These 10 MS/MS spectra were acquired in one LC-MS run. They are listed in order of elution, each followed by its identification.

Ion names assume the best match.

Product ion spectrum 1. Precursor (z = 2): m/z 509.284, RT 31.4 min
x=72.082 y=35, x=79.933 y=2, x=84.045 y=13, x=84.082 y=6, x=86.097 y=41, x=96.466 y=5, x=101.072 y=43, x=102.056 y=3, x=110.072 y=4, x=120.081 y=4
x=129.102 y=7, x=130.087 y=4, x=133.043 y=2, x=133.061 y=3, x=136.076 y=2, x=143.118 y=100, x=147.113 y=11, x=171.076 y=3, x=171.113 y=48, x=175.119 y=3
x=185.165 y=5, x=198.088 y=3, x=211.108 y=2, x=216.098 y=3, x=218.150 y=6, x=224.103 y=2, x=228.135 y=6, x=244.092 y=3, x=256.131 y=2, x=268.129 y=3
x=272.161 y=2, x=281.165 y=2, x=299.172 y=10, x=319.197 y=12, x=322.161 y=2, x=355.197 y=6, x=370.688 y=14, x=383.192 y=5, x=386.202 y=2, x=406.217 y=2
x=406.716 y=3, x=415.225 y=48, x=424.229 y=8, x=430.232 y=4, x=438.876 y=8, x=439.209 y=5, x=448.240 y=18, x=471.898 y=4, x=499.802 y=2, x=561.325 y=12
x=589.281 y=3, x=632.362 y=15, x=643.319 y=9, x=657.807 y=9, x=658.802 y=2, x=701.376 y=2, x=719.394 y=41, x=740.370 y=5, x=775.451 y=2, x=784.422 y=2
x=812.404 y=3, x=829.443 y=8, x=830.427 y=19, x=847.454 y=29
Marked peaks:
m/z 72.082: V immonium
m/z 84.045: E-H2O immonium
m/z 84.082: K-NH3 immonium
m/z 86.097: L/I immonium
m/z 101.072: Q immonium
m/z 102.056: E immonium
m/z 129.102: y1-H2O+
m/z 130.087: y1-NH3+
m/z 143.118: a2+
m/z 147.113: y1+
m/z 171.113: b2+
m/z 198.088: int. QS-H2O
m/z 216.098: int. QS
m/z 218.150: y2+
m/z 228.135: int. VQ
m/z 272.161: y5-H2O++
m/z 281.165: y5++
m/z 299.172: b3+
m/z 319.197: y3+
m/z 386.202: b4+
m/z 415.225: y8-H2O++
m/z 424.229: y8++
m/z 430.232: y4-H2O+
m/z 448.240: y4+
m/z 561.325: y5+
m/z 632.362: y6+
m/z 701.376: y7-H2O+
m/z 719.394: y7+
m/z 829.443: y8-H2O+
m/z 830.427: y8-NH3+
m/z 847.454: y8+
Plausible peptides: {"AVQSAIETAK": 0.99}
Modifications: none | Monoisotopic mass: 1016.5502 Da | Cleavages seen: 8 of 9 | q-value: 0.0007

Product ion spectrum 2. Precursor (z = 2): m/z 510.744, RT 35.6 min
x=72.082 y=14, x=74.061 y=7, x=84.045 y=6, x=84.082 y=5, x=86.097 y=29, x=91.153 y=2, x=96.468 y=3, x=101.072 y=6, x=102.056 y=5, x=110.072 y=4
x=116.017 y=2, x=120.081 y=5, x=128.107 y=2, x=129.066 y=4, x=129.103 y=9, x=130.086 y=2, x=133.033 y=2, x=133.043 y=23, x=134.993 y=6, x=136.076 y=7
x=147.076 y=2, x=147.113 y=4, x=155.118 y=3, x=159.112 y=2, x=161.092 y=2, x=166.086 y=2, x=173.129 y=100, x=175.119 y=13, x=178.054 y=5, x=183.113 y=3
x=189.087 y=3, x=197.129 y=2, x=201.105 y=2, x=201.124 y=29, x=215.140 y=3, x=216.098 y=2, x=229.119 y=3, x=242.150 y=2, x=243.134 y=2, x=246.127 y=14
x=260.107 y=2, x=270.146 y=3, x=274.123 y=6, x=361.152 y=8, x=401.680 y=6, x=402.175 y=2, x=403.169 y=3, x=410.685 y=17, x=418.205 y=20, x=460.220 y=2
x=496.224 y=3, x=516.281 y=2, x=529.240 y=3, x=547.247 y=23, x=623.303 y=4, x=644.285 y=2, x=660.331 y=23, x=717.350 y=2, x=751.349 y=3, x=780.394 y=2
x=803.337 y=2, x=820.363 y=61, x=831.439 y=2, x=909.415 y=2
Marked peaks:
m/z 72.082: V immonium
m/z 74.061: a1+
m/z 84.045: E-H2O immonium
m/z 86.097: L/I immonium
m/z 101.072: int. GA-CO
m/z 102.056: E immonium
m/z 129.066: int. GA
m/z 133.043: C(cam) immonium
m/z 173.129: a2+
m/z 175.119: y1+
m/z 183.113: b2-H2O+
m/z 201.124: b2+
m/z 215.140: int. LE-CO
m/z 243.134: int. LE
m/z 246.127: int. C(cam)L-CO
m/z 260.107: int. VC(cam)
m/z 274.123: int. C(cam)L
m/z 361.152: b3+
m/z 401.680: y7-H2O++
m/z 402.175: y7-NH3++
m/z 410.685: y7++
m/z 418.205: y4+
m/z 460.220: y8++
m/z 529.240: y5-H2O+
m/z 547.247: y5+
m/z 660.331: y6+
m/z 803.337: y7-NH3+
m/z 820.363: y7+
Plausible peptides: {"TVC(cam)LEGADR": 0.99}
Modifications: carbamidomethylation on C3 | Monoisotopic mass: 1019.4706 Da | Cleavages seen: 6 of 8 | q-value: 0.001

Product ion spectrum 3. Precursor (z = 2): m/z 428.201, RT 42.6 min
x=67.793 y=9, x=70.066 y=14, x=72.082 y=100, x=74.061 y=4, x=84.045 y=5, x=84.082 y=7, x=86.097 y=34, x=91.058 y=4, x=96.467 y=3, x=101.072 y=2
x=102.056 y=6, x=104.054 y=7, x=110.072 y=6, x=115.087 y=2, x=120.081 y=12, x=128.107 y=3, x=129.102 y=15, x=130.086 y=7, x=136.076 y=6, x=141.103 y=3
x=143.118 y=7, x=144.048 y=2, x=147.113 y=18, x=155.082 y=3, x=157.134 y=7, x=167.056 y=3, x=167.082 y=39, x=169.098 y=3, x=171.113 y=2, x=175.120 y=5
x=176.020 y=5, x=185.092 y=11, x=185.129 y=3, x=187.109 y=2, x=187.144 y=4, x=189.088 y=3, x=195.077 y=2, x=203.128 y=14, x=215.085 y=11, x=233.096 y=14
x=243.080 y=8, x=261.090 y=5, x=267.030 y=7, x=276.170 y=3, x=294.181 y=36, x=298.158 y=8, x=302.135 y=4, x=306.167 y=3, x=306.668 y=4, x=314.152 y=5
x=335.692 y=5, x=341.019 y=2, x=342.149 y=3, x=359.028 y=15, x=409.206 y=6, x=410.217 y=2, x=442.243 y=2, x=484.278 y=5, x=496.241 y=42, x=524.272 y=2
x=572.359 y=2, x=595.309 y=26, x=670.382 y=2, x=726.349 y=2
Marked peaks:
m/z 72.082: V immonium
m/z 84.045: E-H2O immonium
m/z 84.082: K-NH3 immonium
m/z 102.056: a1+
m/z 104.054: M immonium
m/z 120.081: F immonium
m/z 129.102: y1-H2O+
m/z 130.086: y1-NH3+
m/z 147.113: y1+
m/z 169.098: int. VS-H2O
m/z 187.109: int. VS
m/z 233.096: a2+
m/z 243.080: b2-H2O+
m/z 261.090: b2+
m/z 276.170: y2-H2O+
m/z 294.181: y2+
m/z 298.158: y5++
m/z 302.135: int. VSD
m/z 342.149: b3-H2O+
m/z 409.206: y3+
m/z 496.241: y4+
m/z 595.309: y5+
m/z 726.349: y6+
Plausible peptides: {"EMVSDFK": 0.99}
Modifications: none | Monoisotopic mass: 854.3844 Da | Cleavages seen: 6 of 6 | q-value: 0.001

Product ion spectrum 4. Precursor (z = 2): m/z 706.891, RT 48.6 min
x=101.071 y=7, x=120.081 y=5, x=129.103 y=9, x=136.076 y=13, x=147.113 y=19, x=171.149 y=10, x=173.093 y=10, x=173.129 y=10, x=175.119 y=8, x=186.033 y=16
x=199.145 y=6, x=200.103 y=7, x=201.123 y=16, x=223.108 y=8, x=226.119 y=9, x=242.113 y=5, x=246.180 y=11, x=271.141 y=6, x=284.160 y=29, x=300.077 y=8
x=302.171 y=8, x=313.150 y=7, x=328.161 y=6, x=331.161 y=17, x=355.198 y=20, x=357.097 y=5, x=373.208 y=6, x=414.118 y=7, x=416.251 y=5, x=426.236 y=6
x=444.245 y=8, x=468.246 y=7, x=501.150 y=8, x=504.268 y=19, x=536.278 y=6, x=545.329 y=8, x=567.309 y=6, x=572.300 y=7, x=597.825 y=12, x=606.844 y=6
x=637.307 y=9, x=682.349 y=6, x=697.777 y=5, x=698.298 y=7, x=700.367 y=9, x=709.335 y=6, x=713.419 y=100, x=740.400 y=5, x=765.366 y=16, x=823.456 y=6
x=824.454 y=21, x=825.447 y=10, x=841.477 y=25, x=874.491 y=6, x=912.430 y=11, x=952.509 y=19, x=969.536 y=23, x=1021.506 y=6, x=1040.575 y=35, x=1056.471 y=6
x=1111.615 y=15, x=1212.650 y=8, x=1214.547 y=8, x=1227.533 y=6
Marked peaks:
m/z 101.071: Q immonium
m/z 129.103: y1-H2O+
m/z 147.113: y1+
m/z 173.093: int. TA
m/z 173.129: a2+
m/z 200.103: int. AQ
m/z 201.123: b2+
m/z 226.119: int. QP
m/z 246.180: y2+
m/z 271.141: int. AAQ
m/z 284.160: b3-H2O+
m/z 302.171: b3+
m/z 328.161: int. AQQ
m/z 331.161: int. STAA
m/z 355.198: b4-H2O+
m/z 373.208: b4+
m/z 416.251: a5+
m/z 426.236: b5-H2O+
m/z 444.245: b5+
m/z 468.246: int. PAGEI
m/z 545.329: y5+
m/z 572.300: b6+
m/z 597.825: y12-H2O++
m/z 682.349: b7-H2O+
m/z 700.367: b7+
m/z 713.419: y7+
m/z 824.454: y8-NH3+
m/z 841.477: y8+
m/z 952.509: y9-NH3+
m/z 969.536: y9+
m/z 1040.575: y10+
m/z 1111.615: y11+
m/z 1212.650: y12+
Plausible peptides: {"LSTAAQQPAGEIVK": 0.99}
Modifications: none | Monoisotopic mass: 1411.7671 Da | Cleavages seen: 9 of 13 | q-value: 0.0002

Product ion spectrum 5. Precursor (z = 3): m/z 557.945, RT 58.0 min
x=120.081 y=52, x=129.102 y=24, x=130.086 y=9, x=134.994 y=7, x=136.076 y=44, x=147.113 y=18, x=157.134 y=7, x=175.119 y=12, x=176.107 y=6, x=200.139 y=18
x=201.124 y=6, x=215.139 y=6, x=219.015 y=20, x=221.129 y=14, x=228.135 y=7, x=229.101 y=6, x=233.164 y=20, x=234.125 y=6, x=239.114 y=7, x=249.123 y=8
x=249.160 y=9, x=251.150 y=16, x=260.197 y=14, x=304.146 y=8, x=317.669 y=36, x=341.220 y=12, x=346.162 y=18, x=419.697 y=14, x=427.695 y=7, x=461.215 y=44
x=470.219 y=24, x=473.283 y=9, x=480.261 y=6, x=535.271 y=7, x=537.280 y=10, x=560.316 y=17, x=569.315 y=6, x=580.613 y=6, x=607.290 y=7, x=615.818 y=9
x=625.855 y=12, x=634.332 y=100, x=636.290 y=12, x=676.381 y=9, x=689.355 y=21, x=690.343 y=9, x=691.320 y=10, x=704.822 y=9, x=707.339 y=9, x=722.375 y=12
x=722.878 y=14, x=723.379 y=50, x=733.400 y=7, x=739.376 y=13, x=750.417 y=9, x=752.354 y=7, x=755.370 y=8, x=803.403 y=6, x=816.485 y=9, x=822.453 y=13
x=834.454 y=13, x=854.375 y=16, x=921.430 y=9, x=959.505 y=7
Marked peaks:
m/z 120.081: F immonium
m/z 175.119: y1+
m/z 251.150: b2+
m/z 317.669: y5++
m/z 346.162: b6++
m/z 419.697: b7++
m/z 461.215: b8-H2O++
m/z 470.219: b8++
m/z 537.280: y4+
m/z 634.332: y5+
m/z 691.320: b6+
m/z 733.400: y6+
m/z 834.454: y7+
m/z 921.430: b8-H2O+
Plausible peptides: {"LHSSHEFTVPFNTR": 0.99}
Modifications: none | Monoisotopic mass: 1670.8165 Da | Cleavages seen: 7 of 13 | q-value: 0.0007
Likely co-fragmented peptide: HTEKEPMFAAEHVYSIQGR [z=4] - b2+ 239.114, y4+ 473.283, y5+ 560.316, y6+ 723.379, y7+ 822.453, y8+ 959.505

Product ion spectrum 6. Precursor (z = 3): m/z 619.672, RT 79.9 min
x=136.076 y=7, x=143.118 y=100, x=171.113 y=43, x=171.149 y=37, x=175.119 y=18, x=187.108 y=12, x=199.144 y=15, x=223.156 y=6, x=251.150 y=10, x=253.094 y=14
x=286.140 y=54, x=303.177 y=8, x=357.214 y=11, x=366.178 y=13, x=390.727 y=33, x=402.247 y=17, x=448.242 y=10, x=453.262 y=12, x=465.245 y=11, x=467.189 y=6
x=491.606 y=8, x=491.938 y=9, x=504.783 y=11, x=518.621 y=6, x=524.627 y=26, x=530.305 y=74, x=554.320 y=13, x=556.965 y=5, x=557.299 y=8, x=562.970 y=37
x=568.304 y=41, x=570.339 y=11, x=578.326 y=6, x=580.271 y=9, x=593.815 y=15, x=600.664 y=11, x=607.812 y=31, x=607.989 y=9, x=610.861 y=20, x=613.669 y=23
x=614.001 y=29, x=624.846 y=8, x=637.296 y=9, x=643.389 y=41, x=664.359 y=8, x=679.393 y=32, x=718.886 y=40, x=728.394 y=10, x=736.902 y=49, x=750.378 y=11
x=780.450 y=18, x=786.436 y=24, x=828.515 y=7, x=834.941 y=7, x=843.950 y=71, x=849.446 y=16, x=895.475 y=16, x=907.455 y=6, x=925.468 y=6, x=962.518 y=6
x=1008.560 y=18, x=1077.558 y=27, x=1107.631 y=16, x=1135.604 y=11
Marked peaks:
m/z 143.118: a2+
m/z 171.113: b2+
m/z 175.119: y1+
m/z 223.156: int. HL-CO
m/z 251.150: int. HL
m/z 253.094: int. DH
m/z 286.140: b3+
m/z 303.177: y2+
m/z 366.178: int. DHL
m/z 390.727: y6++
m/z 402.247: y3+
m/z 448.242: y7++
m/z 465.245: int. VDHL
m/z 467.189: int. DVDH
m/z 504.783: y8++
m/z 524.627: y13+++
m/z 530.305: y4+
m/z 554.320: y9++
m/z 562.970: y14+++
m/z 600.664: y15+++
m/z 607.812: b11++
m/z 610.861: y10++
m/z 613.669: precursor-H2O+++
m/z 614.001: precursor-NH3+++
m/z 637.296: b6+
m/z 643.389: y5+
m/z 664.359: b12++
m/z 679.393: y11++
m/z 736.902: y12++
m/z 750.378: b7+
m/z 780.450: y6+
m/z 786.436: y13++
m/z 834.941: y14-H2O++
m/z 843.950: y14++
m/z 849.446: b8+
m/z 895.475: y7+
m/z 1008.560: y8+
m/z 1077.558: b10+
m/z 1107.631: y9+
Plausible peptides: {"GLDVDHLVIDHIQVQR": 0.99}
Modifications: none | Monoisotopic mass: 1855.9904 Da | Cleavages seen: 15 of 15 | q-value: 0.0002

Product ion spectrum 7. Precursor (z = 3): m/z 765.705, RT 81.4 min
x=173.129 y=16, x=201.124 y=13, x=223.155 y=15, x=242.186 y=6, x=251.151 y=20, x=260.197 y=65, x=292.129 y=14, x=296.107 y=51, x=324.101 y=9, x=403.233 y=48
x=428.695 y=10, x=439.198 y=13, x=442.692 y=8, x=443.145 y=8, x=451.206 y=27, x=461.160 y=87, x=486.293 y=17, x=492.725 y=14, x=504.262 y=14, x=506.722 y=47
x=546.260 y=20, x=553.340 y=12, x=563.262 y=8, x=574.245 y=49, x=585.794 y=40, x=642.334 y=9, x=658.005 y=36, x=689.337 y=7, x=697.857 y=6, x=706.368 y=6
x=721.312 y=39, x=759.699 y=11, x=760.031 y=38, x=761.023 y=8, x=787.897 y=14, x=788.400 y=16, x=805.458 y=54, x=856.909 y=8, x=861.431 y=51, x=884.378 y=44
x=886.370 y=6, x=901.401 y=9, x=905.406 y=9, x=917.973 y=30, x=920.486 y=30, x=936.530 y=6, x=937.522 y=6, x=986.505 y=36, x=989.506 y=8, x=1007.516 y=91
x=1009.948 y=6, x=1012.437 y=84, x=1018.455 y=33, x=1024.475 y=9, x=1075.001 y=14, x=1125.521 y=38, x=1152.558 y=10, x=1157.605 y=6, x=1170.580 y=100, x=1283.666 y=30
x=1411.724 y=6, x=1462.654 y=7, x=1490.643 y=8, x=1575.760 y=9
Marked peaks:
m/z 223.155: int. HI-CO
m/z 242.186: y2-H2O+
m/z 251.151: int. HI
m/z 260.197: y2+
m/z 292.129: int. YQ
m/z 296.107: a2+
m/z 324.101: b2+
m/z 403.233: y6++
m/z 439.198: int. FYQ
m/z 442.692: b6++
m/z 461.160: b3+
m/z 486.293: y4+
m/z 504.262: y8++
m/z 506.722: b7++
m/z 563.262: b8++
m/z 574.245: b4+
m/z 585.794: y9++
m/z 642.334: y10++
m/z 658.005: y15+++
m/z 697.857: y11-NH3++
m/z 706.368: y11++
m/z 721.312: b5+
m/z 759.699: precursor-H2O+++
m/z 760.031: precursor-NH3+++
m/z 787.897: y12++
m/z 788.400: y12++ iso1
m/z 805.458: y6+
m/z 861.431: y13++
m/z 884.378: b6+
m/z 905.406: b13++
m/z 917.973: y14++
m/z 920.486: y7+
m/z 986.505: y15++
m/z 989.506: y8-H2O+
m/z 1007.516: y8+
m/z 1009.948: b15-NH3++
m/z 1012.437: b7+
m/z 1018.455: b15++
m/z 1075.001: b16++
m/z 1125.521: b8+
m/z 1170.580: y9+
m/z 1283.666: y10+
m/z 1411.724: y11+
m/z 1462.654: a11+
m/z 1490.643: b11+
Plausible peptides: {"C(cam)YHIFYQIYSDYRPELK": 0.99}
Modifications: carbamidomethylation on C1 | Monoisotopic mass: 2294.0830 Da | Cleavages seen: 13 of 16 | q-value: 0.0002

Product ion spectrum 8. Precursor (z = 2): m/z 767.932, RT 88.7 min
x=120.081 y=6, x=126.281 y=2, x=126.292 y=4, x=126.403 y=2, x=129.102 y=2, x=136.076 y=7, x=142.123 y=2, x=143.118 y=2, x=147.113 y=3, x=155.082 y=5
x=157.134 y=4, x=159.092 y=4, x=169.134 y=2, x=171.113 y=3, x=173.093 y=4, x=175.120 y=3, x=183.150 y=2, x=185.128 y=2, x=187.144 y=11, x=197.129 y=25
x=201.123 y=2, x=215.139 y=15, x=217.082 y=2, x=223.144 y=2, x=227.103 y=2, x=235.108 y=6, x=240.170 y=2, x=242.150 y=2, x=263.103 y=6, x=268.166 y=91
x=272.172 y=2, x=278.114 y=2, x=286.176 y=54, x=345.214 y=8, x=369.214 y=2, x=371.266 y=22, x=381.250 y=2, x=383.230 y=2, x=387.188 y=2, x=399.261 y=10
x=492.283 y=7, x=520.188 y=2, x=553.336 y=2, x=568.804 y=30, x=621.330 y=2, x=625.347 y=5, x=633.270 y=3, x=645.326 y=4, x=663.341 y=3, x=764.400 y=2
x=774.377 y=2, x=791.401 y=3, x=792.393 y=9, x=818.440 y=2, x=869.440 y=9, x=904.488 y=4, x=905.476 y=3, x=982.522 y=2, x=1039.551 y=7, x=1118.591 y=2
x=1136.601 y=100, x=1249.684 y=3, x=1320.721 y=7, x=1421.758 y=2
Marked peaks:
m/z 120.081: F immonium
m/z 129.102: y1-H2O+
m/z 143.118: int. GI-CO
m/z 147.113: y1+
m/z 155.082: int. PG
m/z 157.134: int. AL-CO
m/z 171.113: int. GI
m/z 173.093: int. TA
m/z 185.128: int. AL
m/z 187.144: a2+
m/z 197.129: b2-H2O+
m/z 215.139: b2+
m/z 268.166: b3-H2O+
m/z 286.176: b3+
m/z 345.214: y3+
m/z 369.214: int. PGIT
m/z 371.266: a4+
m/z 381.250: b4-H2O+
m/z 383.230: int. TALP
m/z 399.261: b4+
m/z 492.283: y4+
m/z 553.336: b6+
m/z 568.804: y10++
m/z 621.330: y5+
m/z 625.347: y11++
m/z 645.326: int. PGITFE
m/z 869.440: y7+
m/z 982.522: y8+
m/z 1039.551: y9+
m/z 1118.591: y10-H2O+
m/z 1136.601: y10+
m/z 1249.684: y11+
m/z 1320.721: y12+
m/z 1421.758: y13+
Plausible peptides: {"ITALPGITFEFPTK": 0.99}
Modifications: none | Monoisotopic mass: 1533.8443 Da | Cleavages seen: 11 of 13 | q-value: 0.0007

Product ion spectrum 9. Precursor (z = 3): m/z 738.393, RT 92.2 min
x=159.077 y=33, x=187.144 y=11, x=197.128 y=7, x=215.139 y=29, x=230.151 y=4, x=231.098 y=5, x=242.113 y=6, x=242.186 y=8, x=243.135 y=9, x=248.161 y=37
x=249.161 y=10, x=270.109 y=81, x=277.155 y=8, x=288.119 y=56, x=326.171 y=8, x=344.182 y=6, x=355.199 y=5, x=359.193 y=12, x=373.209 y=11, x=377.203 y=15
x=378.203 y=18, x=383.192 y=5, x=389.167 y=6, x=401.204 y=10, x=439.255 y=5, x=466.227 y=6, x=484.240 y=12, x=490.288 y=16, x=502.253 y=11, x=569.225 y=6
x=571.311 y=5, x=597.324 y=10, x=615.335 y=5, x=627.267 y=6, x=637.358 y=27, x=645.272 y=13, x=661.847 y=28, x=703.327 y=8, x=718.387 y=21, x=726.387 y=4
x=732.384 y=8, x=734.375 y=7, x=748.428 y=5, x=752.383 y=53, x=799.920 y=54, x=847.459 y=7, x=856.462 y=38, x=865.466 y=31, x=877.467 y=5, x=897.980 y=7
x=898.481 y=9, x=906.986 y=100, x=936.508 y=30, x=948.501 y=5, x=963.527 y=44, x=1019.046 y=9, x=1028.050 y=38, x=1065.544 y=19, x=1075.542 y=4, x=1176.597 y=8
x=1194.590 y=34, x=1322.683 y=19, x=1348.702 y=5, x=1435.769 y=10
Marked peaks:
m/z 159.077: b2+
m/z 187.144: int. IT-CO
m/z 197.128: int. IT-H2O
m/z 215.139: int. IT
m/z 230.151: y2-H2O+
m/z 231.098: int. TE
m/z 242.186: int. LK
m/z 243.135: int. EI
m/z 248.161: y2+
m/z 249.161: int. LY-CO
m/z 270.109: b3-H2O+
m/z 277.155: int. LY
m/z 288.119: b3+
m/z 326.171: int. TEI-H2O
m/z 344.182: int. TEI
m/z 359.193: y3-H2O+
m/z 373.209: a4+
m/z 377.203: y3+
m/z 378.203: int. TLY
m/z 383.192: b4-H2O+
m/z 401.204: b4+
m/z 484.240: b5-H2O+
m/z 490.288: y4+
m/z 502.253: b5+
m/z 597.324: b6-H2O+
m/z 615.335: b6+
m/z 637.358: y5+
m/z 661.847: y11++
m/z 718.387: y12++
m/z 732.384: precursor-H2O+++
m/z 734.375: y6-H2O+
m/z 752.383: y6+
m/z 799.920: y13++
m/z 847.459: y7-H2O+
m/z 856.462: y14++
m/z 865.466: y7+
m/z 897.980: y15-H2O++
m/z 898.481: y15-NH3++
m/z 906.986: y15++
m/z 936.508: y8+
m/z 963.527: y16++
m/z 1019.046: y17-H2O++
m/z 1028.050: y17++
m/z 1065.544: y9+
m/z 1194.590: y10+
m/z 1322.683: y11+
m/z 1348.702: b12+
m/z 1435.769: y12+
Plausible peptides: {"GTEITLYLKEEALDFLETK": 0.99}
Modifications: none | Monoisotopic mass: 2212.1515 Da | Cleavages seen: 16 of 18 | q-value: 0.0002

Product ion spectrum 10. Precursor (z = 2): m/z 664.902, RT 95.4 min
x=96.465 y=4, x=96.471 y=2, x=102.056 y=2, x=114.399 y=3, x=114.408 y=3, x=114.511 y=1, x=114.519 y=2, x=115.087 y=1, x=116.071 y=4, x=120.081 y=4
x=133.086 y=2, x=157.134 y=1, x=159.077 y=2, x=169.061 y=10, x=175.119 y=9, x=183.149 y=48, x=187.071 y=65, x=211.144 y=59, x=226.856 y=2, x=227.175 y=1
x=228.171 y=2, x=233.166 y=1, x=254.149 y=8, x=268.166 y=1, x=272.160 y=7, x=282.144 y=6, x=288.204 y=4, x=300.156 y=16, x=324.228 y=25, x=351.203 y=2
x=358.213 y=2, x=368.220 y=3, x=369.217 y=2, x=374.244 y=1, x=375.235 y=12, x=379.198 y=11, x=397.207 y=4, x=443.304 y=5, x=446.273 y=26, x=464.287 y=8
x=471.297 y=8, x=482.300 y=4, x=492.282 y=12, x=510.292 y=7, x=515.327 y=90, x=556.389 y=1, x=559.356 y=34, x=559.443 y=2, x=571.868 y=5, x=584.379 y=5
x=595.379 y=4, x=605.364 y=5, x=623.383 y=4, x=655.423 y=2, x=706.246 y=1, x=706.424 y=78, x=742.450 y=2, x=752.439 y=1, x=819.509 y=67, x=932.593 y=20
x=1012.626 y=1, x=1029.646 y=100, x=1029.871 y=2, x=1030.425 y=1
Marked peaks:
m/z 102.056: a1+
m/z 120.081: F immonium
m/z 159.077: a2+
m/z 169.061: b2-H2O+
m/z 175.119: y1+
m/z 183.149: int. LP-CO
m/z 187.071: b2+
m/z 211.144: int. LP
m/z 227.175: int. LL
m/z 268.166: int. GLP
m/z 272.160: a3+
m/z 282.144: b3-H2O+
m/z 288.204: y2+
m/z 300.156: b3+
m/z 324.228: int. LPL
m/z 374.244: int. LLF
m/z 375.235: y3+
m/z 379.198: b4-H2O+
m/z 397.207: b4+
m/z 446.273: y4+
m/z 471.297: int. PLLF
m/z 482.300: a5+
m/z 492.282: b5-H2O+
m/z 510.292: b5+
m/z 515.327: y9++
m/z 559.356: y5+
m/z 571.868: y10++
m/z 584.379: int. PLLFI
m/z 595.379: a6+
m/z 605.364: b6-H2O+
m/z 623.383: b6+
m/z 655.423: int. PLLFIA
m/z 706.424: y6+
m/z 752.439: b7-H2O+
m/z 819.509: y7+
m/z 932.593: y8+
m/z 1012.626: y9-NH3+
m/z 1029.646: y9+
Plausible peptides: {"EGLPLLFIASLR": 0.99}
Modifications: none | Monoisotopic mass: 1327.7864 Da | Cleavages seen: 10 of 11 | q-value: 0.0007

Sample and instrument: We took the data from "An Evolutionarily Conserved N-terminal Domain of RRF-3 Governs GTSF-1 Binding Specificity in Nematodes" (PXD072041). The study covers Caenorhabditis briggsae and Pristionchus pacificus. Conditions of this sample: material: whole animals (gravid adults); genotype: wild type; treatment: IgG control (rabbit IgG); time: adult; extract: immunoprecipitation. Digestion protease: trypsin. The peptide ions were fragmented by HCD; the mass spectrometer was Q Exactive Plus.